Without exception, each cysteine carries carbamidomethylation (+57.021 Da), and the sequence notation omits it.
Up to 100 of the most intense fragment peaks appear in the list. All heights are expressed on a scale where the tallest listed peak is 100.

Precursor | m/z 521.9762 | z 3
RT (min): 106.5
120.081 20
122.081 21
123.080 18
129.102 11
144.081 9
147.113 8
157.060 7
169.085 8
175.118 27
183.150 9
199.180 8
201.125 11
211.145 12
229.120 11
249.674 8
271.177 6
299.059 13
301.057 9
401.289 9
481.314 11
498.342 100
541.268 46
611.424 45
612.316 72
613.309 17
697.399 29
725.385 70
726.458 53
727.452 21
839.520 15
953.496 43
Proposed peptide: RPTADALLDLPLLR (99%)
PTMs: none | Calculated monoisotopic mass: 1562.9144 Da | Matched intensity: 77% | Measured neutral mass: 1562.907 Da | Stretches of unproven order: R1-D5
Marked peaks: 175.118 = y1, 183.150 = internal LP-28, 201.125 = internal LD-28, 211.145 = internal LP, 229.120 = internal LD, 249.674 = y4^2, 271.177 = y2-17, 401.289 = y3, 481.314 = y4-17, 498.342 = y4, 541.268 = b5, 611.424 = y5, 612.316 = b6, 697.399 = a7, 725.385 = b7, 726.458 = y6, 839.520 = y7, 953.496 = b9

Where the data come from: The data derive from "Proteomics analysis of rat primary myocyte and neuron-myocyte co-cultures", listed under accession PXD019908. Species: Rattus norvegicus. Protease: trypsin. Data were collected on Q Exactive.